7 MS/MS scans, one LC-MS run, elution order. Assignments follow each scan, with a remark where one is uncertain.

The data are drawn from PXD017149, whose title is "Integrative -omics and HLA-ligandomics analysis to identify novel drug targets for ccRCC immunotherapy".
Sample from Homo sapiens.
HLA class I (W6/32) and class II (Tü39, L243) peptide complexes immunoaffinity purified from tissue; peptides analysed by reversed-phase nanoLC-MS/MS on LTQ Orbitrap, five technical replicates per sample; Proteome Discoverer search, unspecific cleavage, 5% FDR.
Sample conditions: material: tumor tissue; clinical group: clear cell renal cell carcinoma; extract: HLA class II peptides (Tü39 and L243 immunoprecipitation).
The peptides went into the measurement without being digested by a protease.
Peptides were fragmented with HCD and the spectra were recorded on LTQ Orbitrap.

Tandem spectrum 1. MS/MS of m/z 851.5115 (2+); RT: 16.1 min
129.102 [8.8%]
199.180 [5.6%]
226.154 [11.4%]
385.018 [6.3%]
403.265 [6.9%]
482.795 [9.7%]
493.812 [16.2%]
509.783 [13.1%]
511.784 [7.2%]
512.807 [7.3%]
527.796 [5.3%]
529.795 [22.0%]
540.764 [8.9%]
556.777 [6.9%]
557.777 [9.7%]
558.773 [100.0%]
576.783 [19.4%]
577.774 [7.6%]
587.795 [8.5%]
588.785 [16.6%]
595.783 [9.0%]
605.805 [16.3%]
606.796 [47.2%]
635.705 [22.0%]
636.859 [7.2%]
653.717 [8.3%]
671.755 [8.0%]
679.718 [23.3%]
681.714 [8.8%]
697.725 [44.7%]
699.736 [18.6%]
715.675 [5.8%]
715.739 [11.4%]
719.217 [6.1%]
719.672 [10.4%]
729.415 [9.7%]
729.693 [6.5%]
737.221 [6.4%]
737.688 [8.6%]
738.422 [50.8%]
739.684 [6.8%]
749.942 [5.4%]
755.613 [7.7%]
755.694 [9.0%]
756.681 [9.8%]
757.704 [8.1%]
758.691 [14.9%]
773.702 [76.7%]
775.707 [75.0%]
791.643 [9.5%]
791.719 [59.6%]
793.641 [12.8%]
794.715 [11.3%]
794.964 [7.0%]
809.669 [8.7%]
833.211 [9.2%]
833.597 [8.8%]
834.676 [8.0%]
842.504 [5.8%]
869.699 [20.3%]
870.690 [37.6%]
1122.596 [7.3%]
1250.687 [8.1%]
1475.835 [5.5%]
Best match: LLPKKTESHHKAKGK
ID confidence: high
Lower-ranked matches: none in contention
Explained intensity: 11%
Order taken from the database: P3-K4, T6-K11, A12-K13, G14-K15
Annotated peaks: 738.422 (y13++), 729.415 (y13-H2O++), 129.102 (y1-H2O), 1250.687 (y11), 1122.596 (y10), 794.964 (y14++), 403.265 (y4), 842.504 (precursor-H2O++), 199.180 (a2), 1475.835 (y13), 749.942 (b13++)

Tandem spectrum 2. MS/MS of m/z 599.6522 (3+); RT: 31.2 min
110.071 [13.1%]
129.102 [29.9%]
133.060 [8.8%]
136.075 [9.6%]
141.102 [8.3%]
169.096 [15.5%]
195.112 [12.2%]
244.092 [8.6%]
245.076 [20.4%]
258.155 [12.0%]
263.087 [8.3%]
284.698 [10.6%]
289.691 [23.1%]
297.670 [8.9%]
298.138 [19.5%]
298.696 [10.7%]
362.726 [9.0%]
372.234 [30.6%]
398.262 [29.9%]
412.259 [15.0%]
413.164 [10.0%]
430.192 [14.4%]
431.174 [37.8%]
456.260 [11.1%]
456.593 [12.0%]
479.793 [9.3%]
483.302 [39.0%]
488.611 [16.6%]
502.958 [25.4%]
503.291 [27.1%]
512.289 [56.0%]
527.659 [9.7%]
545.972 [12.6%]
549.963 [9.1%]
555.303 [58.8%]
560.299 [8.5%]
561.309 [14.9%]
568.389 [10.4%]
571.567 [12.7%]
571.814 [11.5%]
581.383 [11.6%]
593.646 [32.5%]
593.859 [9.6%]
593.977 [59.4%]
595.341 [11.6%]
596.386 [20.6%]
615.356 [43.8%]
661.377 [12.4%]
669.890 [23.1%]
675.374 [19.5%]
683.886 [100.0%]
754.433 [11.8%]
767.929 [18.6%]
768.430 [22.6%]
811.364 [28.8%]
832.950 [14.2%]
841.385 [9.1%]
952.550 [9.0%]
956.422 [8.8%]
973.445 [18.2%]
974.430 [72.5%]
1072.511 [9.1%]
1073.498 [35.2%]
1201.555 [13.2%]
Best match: LQLAAVQVKGEENDVPS
ID confidence: low
Lower-ranked matches: none in contention
Annotated peaks: 974.430 (y9), 593.977 (precursor-NH3+++), 1073.498 (y10), 593.646 (precursor-H2O+++), 596.386 (b6), 1201.555 (y11), 956.422 (y9-H2O)
Another precursor seems to contribute: RTPKIQVYSRHPAEN (3+, m/z 599.32): 133.060 (y1), 258.155 (b2), 430.192 (y4), 483.302 (b4), 973.445 (y8), 1072.511 (y9)

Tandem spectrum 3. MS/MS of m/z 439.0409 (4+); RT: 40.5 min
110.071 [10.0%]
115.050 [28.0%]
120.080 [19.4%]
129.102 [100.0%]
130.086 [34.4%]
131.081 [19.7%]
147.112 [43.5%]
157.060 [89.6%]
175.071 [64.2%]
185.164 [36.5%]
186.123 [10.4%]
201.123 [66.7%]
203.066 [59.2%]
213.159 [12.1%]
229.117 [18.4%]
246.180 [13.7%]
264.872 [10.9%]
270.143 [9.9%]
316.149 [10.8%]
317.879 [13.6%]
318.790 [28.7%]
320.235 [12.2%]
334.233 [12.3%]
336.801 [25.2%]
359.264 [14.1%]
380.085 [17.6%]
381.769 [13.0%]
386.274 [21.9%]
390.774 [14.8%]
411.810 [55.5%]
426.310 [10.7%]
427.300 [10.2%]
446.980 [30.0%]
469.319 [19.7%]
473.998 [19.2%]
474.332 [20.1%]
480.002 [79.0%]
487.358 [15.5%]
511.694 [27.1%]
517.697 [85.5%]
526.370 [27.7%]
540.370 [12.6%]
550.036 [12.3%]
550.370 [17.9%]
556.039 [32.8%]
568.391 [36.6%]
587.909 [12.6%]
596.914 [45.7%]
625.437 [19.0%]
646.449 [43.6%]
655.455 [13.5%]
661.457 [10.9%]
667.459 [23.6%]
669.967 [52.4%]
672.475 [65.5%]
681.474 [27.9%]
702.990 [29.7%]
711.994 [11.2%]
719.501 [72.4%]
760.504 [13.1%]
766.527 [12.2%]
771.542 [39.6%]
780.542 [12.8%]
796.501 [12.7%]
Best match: SDIVIRAKVVGKKLVK
ID confidence: very high
Lower-ranked matches: none in contention
Explained intensity: 55%
Order taken from the database: I5-V9, G11-K12
Annotated peaks: 129.102 (y1-H2O), 517.697 (y14+++), 480.002 (y13+++), 719.501 (y13++), 201.123 (int(DI-CO)), 672.475 (y6), 175.071 (a2), 203.066 (b2), 669.967 (y12++), 147.112 (y1), 771.542 (y7), 185.164 (int(IV-CO)), 130.086 (y1-NH3), 556.039 (y15+++), 446.980 (y12+++), 386.274 (y7++), 469.319 (int(IRAK)), 229.117 (int(DI)), 487.358 (y4), 359.264 (y3), 246.180 (y2), 213.159 (int(IV)), 661.457 (y12-NH3++), 316.149 (b3), 186.123 (int(GK)), 427.300 (y8-NH3++)

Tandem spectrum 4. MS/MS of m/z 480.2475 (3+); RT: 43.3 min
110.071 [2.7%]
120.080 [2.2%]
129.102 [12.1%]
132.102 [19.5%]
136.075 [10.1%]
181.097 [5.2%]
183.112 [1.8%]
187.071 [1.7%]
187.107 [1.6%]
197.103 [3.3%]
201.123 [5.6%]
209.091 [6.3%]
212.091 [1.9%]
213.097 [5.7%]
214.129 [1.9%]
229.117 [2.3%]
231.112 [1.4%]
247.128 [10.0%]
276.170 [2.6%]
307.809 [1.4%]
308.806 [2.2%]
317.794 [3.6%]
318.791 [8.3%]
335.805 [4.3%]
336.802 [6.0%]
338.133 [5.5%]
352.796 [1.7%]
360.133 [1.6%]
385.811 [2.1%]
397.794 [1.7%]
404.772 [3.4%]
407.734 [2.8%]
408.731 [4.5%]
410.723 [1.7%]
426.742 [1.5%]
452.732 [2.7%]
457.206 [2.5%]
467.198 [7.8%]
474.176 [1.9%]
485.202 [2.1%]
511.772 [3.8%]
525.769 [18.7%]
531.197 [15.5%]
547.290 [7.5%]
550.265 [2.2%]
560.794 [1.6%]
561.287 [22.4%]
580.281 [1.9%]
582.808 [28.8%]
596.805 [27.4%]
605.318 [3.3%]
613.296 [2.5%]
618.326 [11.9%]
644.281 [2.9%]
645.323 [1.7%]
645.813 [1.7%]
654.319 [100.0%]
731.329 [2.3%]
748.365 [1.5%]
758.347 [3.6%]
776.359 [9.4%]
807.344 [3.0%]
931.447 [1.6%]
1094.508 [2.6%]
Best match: GRYSISRTEAADL
ID confidence: very high
Lower-ranked matches: none in contention
Explained intensity: 51%
Order taken from the database: G1-R2, Y3-R7, T8-E9
Annotated peaks: 654.319 (b12++), 596.805 (b11++), 561.287 (b10++), 132.102 (y1), 525.769 (b9++), 136.075 (immonium Y), 247.128 (y2), 201.123 (int(SI)), 197.103 (b2-NH3), 452.732 (b8-NH3++), 229.117 (y2-H2O), 214.129 (b2), 183.112 (int(SI-H2O)), 410.723 (b7++), 187.071 (int(AD))

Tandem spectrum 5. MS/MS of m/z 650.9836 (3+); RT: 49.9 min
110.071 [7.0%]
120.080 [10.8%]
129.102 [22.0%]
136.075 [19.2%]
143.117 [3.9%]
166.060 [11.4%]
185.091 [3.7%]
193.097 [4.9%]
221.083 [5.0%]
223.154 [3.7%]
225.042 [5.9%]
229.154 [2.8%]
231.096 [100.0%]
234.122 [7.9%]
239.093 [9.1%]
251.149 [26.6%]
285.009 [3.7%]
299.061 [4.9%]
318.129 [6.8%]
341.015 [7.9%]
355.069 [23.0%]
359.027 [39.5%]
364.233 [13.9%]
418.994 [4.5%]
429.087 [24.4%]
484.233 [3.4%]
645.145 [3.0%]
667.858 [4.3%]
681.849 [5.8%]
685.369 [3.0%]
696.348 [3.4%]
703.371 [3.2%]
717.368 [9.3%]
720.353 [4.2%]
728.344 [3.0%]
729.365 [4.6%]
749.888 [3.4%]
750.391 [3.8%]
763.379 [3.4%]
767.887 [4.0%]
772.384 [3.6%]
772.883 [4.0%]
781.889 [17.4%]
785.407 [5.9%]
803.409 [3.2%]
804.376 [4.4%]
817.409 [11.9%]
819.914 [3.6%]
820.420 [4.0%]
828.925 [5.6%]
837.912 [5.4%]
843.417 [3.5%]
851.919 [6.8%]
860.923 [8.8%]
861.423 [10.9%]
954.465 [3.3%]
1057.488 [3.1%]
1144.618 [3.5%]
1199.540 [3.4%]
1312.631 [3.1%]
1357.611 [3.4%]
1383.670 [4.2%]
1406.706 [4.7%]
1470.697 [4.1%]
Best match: IHLAKRFYDM[Oxidation]AAEASPD
ID confidence: very high
Lower-ranked matches: none in contention
Explained intensity: 48%
Order taken from the database: I1-H2, A4-D9, M10-A11, P16-D17
Annotated peaks: 231.096 (y2), 251.149 (b2), 136.075 (immonium Y), 781.889 (b13++), 364.233 (b3), 817.409 (b14++), 861.423 (b15++ isotope), 120.080 (immonium F), 717.368 (b12++), 860.923 (b15++), 110.071 (immonium H), 318.129 (y3), 851.919 (b15-H2O++), 681.849 (b11++), 772.883 (b13-H2O++), 185.091 (int(SP)), 223.154 (a2), 1144.618 (b9)

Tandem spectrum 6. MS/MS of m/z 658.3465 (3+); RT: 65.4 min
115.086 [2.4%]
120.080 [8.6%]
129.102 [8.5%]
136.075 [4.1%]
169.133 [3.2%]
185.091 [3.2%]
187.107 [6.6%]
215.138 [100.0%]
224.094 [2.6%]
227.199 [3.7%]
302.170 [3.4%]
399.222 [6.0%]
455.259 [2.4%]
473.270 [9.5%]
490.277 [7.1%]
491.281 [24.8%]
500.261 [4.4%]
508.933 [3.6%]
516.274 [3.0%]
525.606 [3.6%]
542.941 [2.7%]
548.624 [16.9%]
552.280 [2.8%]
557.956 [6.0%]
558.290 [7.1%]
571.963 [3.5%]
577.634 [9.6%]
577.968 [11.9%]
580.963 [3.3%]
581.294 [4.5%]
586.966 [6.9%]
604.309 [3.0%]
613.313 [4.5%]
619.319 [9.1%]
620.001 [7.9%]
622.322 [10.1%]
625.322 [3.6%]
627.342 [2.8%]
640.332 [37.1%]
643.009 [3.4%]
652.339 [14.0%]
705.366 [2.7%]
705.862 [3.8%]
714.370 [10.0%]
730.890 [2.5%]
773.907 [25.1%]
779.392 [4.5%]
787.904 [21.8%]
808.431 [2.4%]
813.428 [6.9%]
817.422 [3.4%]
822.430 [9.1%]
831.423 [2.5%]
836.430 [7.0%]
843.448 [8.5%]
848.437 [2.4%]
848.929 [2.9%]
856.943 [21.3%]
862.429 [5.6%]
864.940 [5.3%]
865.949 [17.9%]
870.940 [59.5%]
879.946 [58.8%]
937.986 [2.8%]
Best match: DRELISERWKNFPSPV
ID confidence: high
Lower-ranked matches: none in contention
Explained intensity: 48%
Order taken from the database: R2-I5, E7-R8, W9-F12, P15-V16
Annotated peaks: 215.138 (y2), 870.940 (b14-H2O++), 879.946 (b14++), 787.904 (b12++), 652.339 (precursor-H2O+++), 714.370 (b6), 120.080 (immonium F), 620.001 (y15+++), 836.430 (b13++), 399.222 (y4), 779.392 (b12-NH3++), 500.261 (b8++), 705.862 (b11-NH3++), 302.170 (y3), 185.091 (int(PS)), 627.342 (b5), 705.366 (b11-H2O++)

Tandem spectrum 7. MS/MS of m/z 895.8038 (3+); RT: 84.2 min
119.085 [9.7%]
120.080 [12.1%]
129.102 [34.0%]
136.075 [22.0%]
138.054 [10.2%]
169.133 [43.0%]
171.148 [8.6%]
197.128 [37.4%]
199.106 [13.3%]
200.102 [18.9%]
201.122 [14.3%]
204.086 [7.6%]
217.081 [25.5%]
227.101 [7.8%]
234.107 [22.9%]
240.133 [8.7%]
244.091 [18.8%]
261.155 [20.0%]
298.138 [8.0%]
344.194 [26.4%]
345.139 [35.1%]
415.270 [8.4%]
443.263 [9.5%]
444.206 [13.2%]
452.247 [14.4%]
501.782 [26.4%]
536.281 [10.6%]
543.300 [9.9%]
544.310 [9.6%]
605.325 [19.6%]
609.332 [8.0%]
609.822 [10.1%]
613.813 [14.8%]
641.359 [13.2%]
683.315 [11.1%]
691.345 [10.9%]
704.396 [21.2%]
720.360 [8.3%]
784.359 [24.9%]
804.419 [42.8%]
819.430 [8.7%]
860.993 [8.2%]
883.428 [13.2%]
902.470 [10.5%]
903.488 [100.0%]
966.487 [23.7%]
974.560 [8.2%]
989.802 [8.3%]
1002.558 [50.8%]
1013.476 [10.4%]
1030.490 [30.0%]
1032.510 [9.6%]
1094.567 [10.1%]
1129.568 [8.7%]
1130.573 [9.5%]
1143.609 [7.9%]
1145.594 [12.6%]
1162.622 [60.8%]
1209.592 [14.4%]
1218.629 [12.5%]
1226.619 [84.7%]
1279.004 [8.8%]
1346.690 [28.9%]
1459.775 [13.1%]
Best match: AQVKDVYVVTDQIPVFVTM[Oxidation]FQKN
ID confidence: very high
Lower-ranked matches: none in contention
Explained intensity: 77%
Order taken from the database: A1-Q2, V3-V6, T10-D11, F20-Q21, K22-N23
Annotated peaks: 903.488 (b8), 1226.619 (y10), 1162.622 (y10-CH4SO), 1002.558 (b9), 169.133 (int(PV-CO)), 804.419 (b7), 197.128 (int(PV)), 345.139 (int(TDQ)), 1030.490 (y8), 1346.690 (b12), 501.782 (b9++), 344.194 (int(PVF)), 217.081 (int(TD)), 784.359 (y6), 136.075 (immonium Y), 261.155 (y2), 200.102 (b2), 244.091 (int(DQ)), 613.813 (y10++), 1209.592 (y10-NH3), 452.247 (b8++), 201.122 (int(VT)), 641.359 (b6), 444.206 (int(VTDQ)), 883.428 (y7), 1459.775 (b13), 1218.629 (b11), 120.080 (immonium F), 683.315 (y5), 691.345 (int(PVFVTM[Oxidation])), 536.281 (y4), 1013.476 (y8-NH3), 609.822 (b11++), 543.300 (b10-H2O++), 544.310 (int(PVFVT)), 1130.573 (y9 isotope), 443.263 (int(PVFV)), 819.430 (y7-CH4SO), 1129.568 (y9), 720.360 (y6-CH4SO), 974.560 (a9)